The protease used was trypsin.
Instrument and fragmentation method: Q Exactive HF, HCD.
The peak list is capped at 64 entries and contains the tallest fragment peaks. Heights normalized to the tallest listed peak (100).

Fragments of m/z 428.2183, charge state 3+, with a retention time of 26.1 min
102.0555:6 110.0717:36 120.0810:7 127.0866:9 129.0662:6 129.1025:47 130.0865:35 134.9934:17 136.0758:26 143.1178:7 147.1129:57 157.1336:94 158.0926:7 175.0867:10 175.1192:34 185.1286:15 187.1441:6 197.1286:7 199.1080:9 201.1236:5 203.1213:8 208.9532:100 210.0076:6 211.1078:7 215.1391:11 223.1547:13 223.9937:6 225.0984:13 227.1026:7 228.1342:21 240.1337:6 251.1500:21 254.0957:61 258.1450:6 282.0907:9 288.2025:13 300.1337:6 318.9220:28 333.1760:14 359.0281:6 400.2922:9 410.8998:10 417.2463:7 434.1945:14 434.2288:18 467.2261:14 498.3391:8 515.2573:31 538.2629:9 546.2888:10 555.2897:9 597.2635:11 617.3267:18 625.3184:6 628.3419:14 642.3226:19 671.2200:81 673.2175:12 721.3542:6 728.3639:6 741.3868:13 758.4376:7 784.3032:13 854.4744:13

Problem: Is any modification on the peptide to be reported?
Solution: Negative.

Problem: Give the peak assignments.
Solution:
175.1192 → y(1)
288.2025 → y(2)
417.2463 → y(3)
546.2888 → y(4)
617.3267 → y(5)
251.1500 → b(2)
467.2261 → b(4)
538.2629 → b(5)
158.0926 → y(1)-NH3
728.3639 → y(6)-NH3
223.1547 → a(2)
102.0555 → E immonium
110.0717 → H immonium

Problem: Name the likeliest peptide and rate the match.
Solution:
1. HITDAQAEELR (confident)

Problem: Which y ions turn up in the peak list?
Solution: y1, y2, y3, y4 and y5.

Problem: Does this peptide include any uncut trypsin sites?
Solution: There are none.